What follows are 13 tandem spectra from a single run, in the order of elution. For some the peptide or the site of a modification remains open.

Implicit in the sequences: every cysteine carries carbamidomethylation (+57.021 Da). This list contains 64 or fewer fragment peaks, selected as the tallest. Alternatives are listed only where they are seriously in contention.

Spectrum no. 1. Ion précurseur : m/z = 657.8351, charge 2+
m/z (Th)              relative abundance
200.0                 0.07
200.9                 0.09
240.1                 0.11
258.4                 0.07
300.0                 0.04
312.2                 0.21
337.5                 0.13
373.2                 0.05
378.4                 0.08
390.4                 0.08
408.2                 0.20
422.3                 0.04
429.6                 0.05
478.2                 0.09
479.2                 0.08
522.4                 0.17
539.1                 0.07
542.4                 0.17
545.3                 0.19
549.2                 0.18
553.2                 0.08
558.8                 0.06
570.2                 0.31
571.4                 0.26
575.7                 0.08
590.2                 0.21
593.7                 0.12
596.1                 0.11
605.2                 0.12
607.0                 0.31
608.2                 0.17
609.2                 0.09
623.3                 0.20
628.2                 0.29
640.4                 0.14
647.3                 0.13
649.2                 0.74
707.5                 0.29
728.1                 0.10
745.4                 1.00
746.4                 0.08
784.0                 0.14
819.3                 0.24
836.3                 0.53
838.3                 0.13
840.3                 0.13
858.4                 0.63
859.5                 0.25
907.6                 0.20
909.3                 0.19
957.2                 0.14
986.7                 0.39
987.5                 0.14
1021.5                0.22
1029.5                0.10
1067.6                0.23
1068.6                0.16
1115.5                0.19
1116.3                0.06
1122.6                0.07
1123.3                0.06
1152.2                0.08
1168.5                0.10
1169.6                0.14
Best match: AQEKLHEACTK
Confidence in the match: secure
PTMs: only the fixed ones
Mass error: +12.1 ppm
Bond coverage: 9 of 10
Neutral mass: 1313.656 Da
Ion assignments:
408.2 → y3 +CTK
745.4 → y6 +HEA
373.2 → y6²⁺
858.4 → y7 +L
986.7 → y8 +K
1115.5 → y9 +E
200.0 → b2 +AQ
570.2 → b5 +EKL
707.5 → b6 +H
836.3 → b7 +E
907.6 → b8 +A
1067.6 → b9 +C
1168.5 → b10 +T
840.3 → y7-H2O
312.2 → b3-NH3
553.2 → b5-NH3
649.2 → p-H2O²⁺
746.4 → y6 13C
859.5 → y7 13C
987.5 → y8 13C
1068.6 → b9 13C
1116.3 → y9 13C

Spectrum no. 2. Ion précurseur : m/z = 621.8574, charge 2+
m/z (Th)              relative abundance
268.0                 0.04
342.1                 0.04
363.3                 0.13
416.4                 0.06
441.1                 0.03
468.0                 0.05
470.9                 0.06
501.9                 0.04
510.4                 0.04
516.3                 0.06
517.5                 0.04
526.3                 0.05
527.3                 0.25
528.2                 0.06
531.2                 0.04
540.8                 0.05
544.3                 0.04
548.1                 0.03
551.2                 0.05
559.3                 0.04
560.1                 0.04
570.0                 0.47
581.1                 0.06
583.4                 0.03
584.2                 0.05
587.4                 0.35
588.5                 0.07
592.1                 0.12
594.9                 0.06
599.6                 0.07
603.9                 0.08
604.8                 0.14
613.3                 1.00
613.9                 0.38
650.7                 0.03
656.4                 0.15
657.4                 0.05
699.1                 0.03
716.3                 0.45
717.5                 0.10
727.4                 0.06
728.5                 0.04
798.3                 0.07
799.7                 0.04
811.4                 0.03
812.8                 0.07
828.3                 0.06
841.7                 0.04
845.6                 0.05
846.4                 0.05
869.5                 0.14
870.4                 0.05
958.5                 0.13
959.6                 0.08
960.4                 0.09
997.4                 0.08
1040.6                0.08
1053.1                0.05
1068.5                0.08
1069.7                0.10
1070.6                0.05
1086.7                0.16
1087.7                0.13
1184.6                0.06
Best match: RKLEEAAAQAR
Confidence in the match: secure
PTMs: none
Mass error: +13.0 ppm
Bond coverage: 7 of 10
Neutral mass: 1241.700 Da
Ion assignments:
516.3 → y5
587.4 → y6 +A
716.3 → y7 +E
958.5 → y9 +LE
1086.7 → y10 +K
527.3 → b4
656.4 → b5 +E
727.4 → b6 +A
869.5 → b8 +AA
997.4 → b9 +Q
828.3 → y8-NH3
510.4 → b4-NH3
613.3 → p-H2O²⁺
528.2 → b4 13C
588.5 → y6 13C
657.4 → b5 13C
717.5 → y7 13C
870.4 → b8 13C
959.6 → y9 13C
1087.7 → y10 13C

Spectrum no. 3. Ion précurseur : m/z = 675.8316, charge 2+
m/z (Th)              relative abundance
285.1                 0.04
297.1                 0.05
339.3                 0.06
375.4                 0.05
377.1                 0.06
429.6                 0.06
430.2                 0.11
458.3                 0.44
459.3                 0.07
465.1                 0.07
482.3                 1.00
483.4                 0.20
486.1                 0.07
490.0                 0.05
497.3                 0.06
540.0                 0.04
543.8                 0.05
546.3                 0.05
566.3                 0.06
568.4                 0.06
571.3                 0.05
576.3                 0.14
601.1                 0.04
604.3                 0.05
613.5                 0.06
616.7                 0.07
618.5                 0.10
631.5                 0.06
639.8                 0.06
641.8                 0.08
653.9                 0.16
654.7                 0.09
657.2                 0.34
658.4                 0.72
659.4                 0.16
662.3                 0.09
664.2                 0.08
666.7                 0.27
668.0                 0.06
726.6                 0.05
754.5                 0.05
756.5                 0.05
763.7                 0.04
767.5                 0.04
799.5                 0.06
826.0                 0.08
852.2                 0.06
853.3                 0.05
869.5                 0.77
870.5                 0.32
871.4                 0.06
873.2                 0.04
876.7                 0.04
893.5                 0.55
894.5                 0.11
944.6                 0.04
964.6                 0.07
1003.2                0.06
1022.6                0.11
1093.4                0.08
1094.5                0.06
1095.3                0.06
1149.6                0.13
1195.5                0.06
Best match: TRAEPQADGSYR
Confidence in the match: secure
PTMs: none
Mass error: +12.0 ppm
Bond coverage: 4 of 11
Neutral mass: 1349.649 Da
Ion assignments:
482.3 → y4
893.5 → y8
1022.6 → y9 +E
458.3 → b4
754.5 → b7 +PQA
869.5 → b8 +D
430.2 → a4
666.7 → p-H2O²⁺
459.3 → b4 13C
483.4 → y4 13C
870.5 → b8 13C
894.5 → y8 13C

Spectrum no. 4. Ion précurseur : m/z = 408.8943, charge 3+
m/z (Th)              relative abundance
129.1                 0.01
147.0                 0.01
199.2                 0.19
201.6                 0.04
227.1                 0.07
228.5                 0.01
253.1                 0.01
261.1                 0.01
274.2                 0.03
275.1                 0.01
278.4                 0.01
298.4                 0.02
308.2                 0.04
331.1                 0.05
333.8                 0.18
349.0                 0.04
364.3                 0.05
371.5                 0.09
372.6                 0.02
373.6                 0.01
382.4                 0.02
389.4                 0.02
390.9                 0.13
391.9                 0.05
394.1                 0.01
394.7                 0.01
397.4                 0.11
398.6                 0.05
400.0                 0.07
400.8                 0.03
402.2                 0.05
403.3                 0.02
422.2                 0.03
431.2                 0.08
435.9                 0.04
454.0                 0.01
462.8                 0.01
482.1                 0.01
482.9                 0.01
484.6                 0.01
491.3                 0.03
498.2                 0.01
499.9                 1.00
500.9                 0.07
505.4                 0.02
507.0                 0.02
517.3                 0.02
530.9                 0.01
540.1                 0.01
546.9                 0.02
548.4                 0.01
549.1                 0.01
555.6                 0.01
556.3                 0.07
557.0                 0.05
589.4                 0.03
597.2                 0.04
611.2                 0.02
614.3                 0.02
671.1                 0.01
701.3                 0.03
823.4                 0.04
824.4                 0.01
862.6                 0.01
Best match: LIHCSPDVRK
Confidence in the match: secure
PTMs: only the fixed ones
Mass error: +13.5 ppm
Bond coverage: 6 of 9
Neutral mass: 1223.661 Da
Ion assignments:
402.2 → y3 +VRK
201.6 → y3²⁺
517.3 → y4 +D
701.3 → y6 +SP
431.2 → y7²⁺ +C
499.9 → y8²⁺ +H
333.8 → y8³⁺
556.3 → y9²⁺ +I
371.5 → y9³⁺
227.1 → b2 +LI
364.3 → b3 +H
823.4 → b7
199.2 → a2
824.4 → b7 13C

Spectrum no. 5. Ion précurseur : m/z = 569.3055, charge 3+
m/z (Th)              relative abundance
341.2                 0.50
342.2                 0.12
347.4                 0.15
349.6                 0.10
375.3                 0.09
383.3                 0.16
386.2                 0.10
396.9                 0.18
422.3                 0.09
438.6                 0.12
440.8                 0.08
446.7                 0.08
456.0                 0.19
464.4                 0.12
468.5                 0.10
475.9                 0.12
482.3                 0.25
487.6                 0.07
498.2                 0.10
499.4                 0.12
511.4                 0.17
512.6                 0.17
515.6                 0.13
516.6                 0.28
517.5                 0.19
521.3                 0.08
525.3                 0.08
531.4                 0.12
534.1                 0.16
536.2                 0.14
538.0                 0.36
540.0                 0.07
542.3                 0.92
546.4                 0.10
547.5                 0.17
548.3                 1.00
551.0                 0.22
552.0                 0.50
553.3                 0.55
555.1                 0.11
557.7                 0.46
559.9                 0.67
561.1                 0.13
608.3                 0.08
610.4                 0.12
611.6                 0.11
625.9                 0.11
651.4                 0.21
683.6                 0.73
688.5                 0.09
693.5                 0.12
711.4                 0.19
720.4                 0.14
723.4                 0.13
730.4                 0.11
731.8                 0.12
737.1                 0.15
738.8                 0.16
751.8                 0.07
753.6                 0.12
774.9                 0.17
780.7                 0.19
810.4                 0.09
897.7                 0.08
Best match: SRAPVVTVM(ox)GHVDHGK
Confidence in the match: secure
PTMs: oxidation on M9
Mass error: +12.7 ppm
Bond coverage: 10 of 15
Neutral mass: 1704.895 Da
Ion assignments:
341.2 → y3 +HGK
555.1 → y5 +VD
498.2 → y9²⁺
731.8 → y14²⁺
511.4 → b5
610.4 → b6 +V
711.4 → b7 +T
810.4 → b8 +V
625.9 → b12²⁺
683.6 → b13²⁺ +D
751.8 → b14²⁺ +H
780.7 → b15²⁺ +G

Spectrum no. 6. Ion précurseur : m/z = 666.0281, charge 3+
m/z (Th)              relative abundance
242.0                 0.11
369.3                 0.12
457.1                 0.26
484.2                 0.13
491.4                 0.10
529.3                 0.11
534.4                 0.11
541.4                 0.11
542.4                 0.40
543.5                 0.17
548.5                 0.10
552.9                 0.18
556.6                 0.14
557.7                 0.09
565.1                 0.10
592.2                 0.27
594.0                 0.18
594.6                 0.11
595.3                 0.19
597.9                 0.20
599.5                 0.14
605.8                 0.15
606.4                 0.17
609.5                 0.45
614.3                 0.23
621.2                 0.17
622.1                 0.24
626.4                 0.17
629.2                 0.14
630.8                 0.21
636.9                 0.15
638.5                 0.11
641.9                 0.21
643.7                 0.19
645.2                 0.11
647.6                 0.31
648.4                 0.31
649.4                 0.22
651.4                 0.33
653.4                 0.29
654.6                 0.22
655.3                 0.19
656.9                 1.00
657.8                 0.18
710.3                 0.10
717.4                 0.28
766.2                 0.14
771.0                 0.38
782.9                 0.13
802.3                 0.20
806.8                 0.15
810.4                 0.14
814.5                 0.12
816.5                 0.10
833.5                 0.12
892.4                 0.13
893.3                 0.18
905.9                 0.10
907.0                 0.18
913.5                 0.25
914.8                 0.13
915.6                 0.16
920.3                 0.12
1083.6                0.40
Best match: RLVDKSDVPALQNCPQR
Confidence in the match: uncertain
Runners-up: RIVDKSDVPALQNCPQR - uncertain
Neutral mass: 1995.062 Da
Ion assignments (first sequence):
802.3 → y6
915.6 → y7 +L
1083.6 → y9 +PA
542.4 → y9²⁺
592.2 → y10²⁺ +V
369.3 → b3 +RLV
484.2 → b4 +D
913.5 → b8
541.4 → b10²⁺ +PA
597.9 → b11²⁺ +L
595.3 → b5-NH3
814.5 → b7 or y14²⁺

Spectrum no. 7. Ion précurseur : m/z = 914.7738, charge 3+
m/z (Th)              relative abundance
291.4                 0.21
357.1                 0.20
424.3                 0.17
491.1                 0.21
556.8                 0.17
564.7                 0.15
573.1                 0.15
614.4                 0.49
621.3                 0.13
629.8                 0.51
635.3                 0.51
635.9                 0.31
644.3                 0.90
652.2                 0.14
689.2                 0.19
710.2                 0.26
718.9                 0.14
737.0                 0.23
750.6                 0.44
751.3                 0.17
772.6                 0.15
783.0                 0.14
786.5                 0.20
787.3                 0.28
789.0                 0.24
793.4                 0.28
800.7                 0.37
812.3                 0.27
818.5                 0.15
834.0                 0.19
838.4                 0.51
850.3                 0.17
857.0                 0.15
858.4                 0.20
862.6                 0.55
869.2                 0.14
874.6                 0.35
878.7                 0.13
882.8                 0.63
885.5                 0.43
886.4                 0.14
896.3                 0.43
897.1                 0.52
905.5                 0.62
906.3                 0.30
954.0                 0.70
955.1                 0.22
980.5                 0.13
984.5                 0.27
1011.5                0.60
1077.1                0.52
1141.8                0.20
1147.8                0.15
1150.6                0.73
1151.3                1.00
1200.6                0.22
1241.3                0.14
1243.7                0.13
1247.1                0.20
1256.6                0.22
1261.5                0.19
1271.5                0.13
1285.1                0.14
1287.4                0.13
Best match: TELVFMDHAQAPDQHAQEAEYRR
Confidence in the match: secure
PTMs: none
Mass error: +13.8 ppm
Bond coverage: 12 of 22
Neutral mass: 2741.300 Da
Ion assignments:
1287.4 → y10
644.3 → y10²⁺
850.3 → y14²⁺
885.5 → y15²⁺ +A
954.0 → y16²⁺ +H
1011.5 → y17²⁺ +D
1077.1 → y18²⁺ +M
1150.6 → y19²⁺ +F
800.7 → y20³⁺ +V
1256.6 → y21²⁺ +L
838.4 → y21³⁺
1243.7 → b11
896.3 → b16²⁺
1285.1 → b22²⁺
857.0 → b22³⁺
818.5 → b7-H2O
750.6 → y12²⁺ or b20³⁺

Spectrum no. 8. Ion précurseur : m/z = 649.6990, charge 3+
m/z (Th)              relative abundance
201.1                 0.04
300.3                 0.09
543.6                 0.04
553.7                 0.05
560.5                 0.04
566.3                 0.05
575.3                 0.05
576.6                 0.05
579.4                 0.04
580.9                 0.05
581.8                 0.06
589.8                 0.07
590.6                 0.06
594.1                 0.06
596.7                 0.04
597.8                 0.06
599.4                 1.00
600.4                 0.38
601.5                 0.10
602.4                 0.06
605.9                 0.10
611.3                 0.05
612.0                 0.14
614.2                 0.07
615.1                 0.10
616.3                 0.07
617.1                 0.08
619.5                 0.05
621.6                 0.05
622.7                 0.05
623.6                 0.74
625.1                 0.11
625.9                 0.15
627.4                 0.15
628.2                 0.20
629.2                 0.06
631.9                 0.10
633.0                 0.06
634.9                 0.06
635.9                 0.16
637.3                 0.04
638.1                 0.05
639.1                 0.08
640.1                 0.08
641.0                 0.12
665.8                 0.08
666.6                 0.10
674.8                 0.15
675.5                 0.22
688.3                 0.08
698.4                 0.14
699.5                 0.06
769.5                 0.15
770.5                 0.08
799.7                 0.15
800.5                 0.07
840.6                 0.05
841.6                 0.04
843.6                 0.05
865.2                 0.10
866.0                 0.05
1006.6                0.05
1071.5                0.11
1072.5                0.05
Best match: DLDKAKTAYTAAVPVIDR
Confidence in the match: probable
PTMs: none
Mass error: +14.3 ppm
Bond coverage: 7 of 17
Neutral mass: 1946.075 Da
Ion assignments:
599.4 → y5
300.3 → y5²⁺
698.4 → y6 +V
769.5 → y7 +A
840.6 → y8 +A
639.1 → y12²⁺
843.6 → b8
1006.6 → b9 +Y
589.8 → b11²⁺ +TA
674.8 → b13²⁺ +AV
665.8 → b13-H2O²⁺
201.1 → a2
600.4 → y5 13C
699.5 → y6 13C
770.5 → y7 13C

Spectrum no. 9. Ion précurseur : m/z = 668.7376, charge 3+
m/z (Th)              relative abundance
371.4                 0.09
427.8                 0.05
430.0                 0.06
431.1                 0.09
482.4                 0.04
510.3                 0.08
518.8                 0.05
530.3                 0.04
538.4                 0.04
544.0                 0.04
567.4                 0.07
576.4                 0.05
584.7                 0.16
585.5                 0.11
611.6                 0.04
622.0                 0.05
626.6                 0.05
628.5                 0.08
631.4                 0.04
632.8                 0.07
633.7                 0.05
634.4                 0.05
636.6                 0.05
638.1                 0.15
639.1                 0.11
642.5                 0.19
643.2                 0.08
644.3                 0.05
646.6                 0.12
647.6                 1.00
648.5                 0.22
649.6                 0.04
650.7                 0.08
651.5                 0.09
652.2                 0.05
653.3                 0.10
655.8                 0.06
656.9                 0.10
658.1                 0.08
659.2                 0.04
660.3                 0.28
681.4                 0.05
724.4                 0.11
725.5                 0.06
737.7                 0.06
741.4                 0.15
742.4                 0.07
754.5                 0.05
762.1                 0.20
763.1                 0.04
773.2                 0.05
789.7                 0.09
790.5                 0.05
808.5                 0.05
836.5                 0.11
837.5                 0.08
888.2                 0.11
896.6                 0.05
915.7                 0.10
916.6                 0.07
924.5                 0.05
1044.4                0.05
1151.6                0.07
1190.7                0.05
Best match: LVLRPQEISNLPEIARR
Confidence in the match: secure
PTMs: none
Mass error: +13.4 ppm
Bond coverage: 6 of 16
Neutral mass: 2003.191 Da
Ion assignments:
741.4 → y6
371.4 → y6²⁺
584.7 → y10²⁺
762.1 → y13²⁺ +PQE
896.6 → y15²⁺ +LR
482.4 → b4
836.5 → b7 +PQE
518.8 → b9²⁺ +IS
915.7 → b16²⁺
724.4 → y6-NH3
725.5 → y6-NH3 13C
742.4 → y6 13C

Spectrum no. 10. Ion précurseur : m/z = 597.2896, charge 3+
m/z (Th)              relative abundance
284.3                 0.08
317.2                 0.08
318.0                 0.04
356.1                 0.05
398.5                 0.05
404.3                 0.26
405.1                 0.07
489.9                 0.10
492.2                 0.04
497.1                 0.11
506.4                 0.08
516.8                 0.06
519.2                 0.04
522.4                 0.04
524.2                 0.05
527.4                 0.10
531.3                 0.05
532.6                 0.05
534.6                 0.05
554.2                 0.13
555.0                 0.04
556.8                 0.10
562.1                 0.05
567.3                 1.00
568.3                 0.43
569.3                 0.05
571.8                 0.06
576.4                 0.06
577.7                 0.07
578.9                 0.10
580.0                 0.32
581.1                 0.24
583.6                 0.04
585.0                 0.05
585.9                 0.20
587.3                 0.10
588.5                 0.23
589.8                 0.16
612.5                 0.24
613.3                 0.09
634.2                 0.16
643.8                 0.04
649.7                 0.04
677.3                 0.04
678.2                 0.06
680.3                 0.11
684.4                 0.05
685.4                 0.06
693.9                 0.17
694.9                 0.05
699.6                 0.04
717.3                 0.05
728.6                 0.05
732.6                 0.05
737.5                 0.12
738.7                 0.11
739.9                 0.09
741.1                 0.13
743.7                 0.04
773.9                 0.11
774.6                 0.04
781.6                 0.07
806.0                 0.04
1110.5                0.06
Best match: ERWFGFDDGIYSAAR
Confidence in the match: probable
PTMs: none
Mass error: +13.9 ppm
Bond coverage: 5 of 14
Neutral mass: 1788.847 Da
Ion assignments:
317.2 → y3 +AAR
404.3 → y4 +S
567.3 → y5 +Y
680.3 → y6 +I
527.4 → b8²⁺
1110.5 → b9 +G
612.5 → b10²⁺ +I
693.9 → b11²⁺ +Y
737.5 → b12²⁺ or y7
405.1 → y4 13C
568.3 → y5 13C

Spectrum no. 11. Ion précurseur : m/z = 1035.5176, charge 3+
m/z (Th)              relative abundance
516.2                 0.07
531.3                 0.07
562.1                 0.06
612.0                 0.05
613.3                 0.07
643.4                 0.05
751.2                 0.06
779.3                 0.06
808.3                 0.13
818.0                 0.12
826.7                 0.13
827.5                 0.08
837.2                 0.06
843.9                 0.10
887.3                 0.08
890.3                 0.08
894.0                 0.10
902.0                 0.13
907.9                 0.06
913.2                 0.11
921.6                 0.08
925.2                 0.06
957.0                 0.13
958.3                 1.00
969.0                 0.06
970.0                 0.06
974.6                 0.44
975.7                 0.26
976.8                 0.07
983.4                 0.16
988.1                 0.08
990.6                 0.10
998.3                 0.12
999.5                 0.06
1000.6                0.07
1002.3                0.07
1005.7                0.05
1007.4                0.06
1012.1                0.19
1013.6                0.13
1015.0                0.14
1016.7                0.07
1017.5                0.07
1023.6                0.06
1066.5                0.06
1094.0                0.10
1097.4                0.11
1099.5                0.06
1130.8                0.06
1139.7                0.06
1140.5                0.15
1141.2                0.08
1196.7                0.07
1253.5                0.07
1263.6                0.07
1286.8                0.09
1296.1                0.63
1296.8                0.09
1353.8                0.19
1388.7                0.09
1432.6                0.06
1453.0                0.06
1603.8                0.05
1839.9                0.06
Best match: MTPANPTLSNEPQAPHAESDELLPEIFR
Confidence in the match: probable
PTMs: none
Mass error: +12.5 ppm
Bond coverage: 9 of 27
Neutral mass: 3103.531 Da
Ion assignments:
1016.7 → y8
974.6 → y17²⁺
1140.5 → y20²⁺ +SNE
1196.7 → y21²⁺ +L
1296.1 → y23²⁺ +PT
1388.7 → y25²⁺ +AN
958.3 → y26³⁺ +P
1253.5 → b12
843.9 → b16²⁺
643.4 → y5-H2O
818.0 → y14-H2O²⁺
1286.8 → y23-H2O²⁺
808.3 → b8-H2O
826.7 → y14²⁺ or b8

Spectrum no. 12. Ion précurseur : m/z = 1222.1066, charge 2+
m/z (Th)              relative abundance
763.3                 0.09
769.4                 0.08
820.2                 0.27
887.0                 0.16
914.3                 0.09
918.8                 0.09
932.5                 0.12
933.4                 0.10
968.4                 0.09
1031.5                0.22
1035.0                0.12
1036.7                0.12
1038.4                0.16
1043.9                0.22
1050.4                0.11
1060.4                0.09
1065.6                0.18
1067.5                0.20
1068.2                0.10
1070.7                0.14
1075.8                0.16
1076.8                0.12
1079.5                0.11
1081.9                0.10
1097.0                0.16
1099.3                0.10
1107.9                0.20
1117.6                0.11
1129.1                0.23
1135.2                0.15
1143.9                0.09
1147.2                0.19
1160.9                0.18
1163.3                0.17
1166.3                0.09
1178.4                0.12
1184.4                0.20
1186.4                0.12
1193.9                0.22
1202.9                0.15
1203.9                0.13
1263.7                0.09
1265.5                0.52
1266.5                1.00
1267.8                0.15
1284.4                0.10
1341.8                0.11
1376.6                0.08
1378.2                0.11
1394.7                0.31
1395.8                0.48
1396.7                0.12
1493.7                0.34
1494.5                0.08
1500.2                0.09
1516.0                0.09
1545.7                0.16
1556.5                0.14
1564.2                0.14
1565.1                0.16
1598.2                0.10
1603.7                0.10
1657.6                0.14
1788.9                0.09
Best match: VLEETGGTYVEPTVFDGVSNAMK
Confidence in the match: uncertain
Neutral mass: 2442.199 Da
Ion assignments:
968.4 → y9
1067.5 → y10 +V
1265.5 → y12 +PT
1394.7 → y13 +E
1493.7 → y14 +V
1178.4 → b11
1376.6 → b13 +PT
1050.4 → y10-NH3
769.4 → b8-H2O
932.5 → b9-H2O
1031.5 → b10-H2O

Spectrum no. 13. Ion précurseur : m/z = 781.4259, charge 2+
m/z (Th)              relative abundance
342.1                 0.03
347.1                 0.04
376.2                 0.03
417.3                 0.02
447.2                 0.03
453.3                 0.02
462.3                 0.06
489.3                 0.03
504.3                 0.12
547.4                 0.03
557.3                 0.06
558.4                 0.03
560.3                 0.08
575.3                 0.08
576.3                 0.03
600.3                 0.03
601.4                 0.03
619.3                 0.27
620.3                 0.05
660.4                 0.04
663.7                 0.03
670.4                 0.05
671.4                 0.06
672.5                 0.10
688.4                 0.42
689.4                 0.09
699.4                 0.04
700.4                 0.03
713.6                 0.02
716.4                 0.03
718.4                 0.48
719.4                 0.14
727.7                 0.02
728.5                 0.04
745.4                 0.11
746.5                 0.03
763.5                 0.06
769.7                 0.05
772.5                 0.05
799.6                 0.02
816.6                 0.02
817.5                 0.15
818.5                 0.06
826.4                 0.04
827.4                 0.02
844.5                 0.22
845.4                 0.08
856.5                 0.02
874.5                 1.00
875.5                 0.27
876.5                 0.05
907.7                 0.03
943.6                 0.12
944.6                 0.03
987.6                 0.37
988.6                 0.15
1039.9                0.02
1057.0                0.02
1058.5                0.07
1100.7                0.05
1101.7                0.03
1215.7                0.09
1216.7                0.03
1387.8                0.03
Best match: FAQDLLGVVDSLER
Confidence in the match: secure
PTMs: none
Mass error: +14.4 ppm
Bond coverage: 11 of 13
Neutral mass: 1560.837 Da
Ion assignments:
417.3 → y3 +LER
504.3 → y4 +S
619.3 → y5 +D
718.4 → y6 +V
817.5 → y7 +V
874.5 → y8 +G
987.6 → y9 +L
1100.7 → y10 +L
1215.7 → y11 +D
672.5 → y12²⁺ +Q
347.1 → b3 +FAQ
462.3 → b4 +D
575.3 → b5 +L
688.4 → b6 +L
745.4 → b7 +G
844.5 → b8 +V
943.6 → b9 +V
1058.5 → b10 +D
1387.8 → b13 +SLE
799.6 → y7-H2O
856.5 → y8-H2O
557.3 → b5-H2O
670.4 → b6-H2O
671.4 → b6-NH3
728.5 → b7-NH3
826.4 → b8-H2O
547.4 → a5
660.4 → a6
772.5 → p-H2O²⁺
576.3 → b5 13C
620.3 → y5 13C
689.4 → b6 13C
719.4 → y6 13C
746.5 → b7 13C
818.5 → y7 13C
845.4 → b8 13C
875.5 → y8 13C
944.6 → b9 13C
988.6 → y9 13C
1101.7 → y10 13C
1216.7 → y11 13C

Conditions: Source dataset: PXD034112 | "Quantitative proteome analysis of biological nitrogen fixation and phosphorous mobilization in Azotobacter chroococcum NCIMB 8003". Experimental condition: organism: Azotobacter chroococcum; strain: NCIMB 8003; material: cells. Peptides were generated by digestion with trypsin. Fragment spectra were generated by CID and measured on Orbitrap Fusion. Fragments were measured at unit resolution, so match them within 0.5 m/z.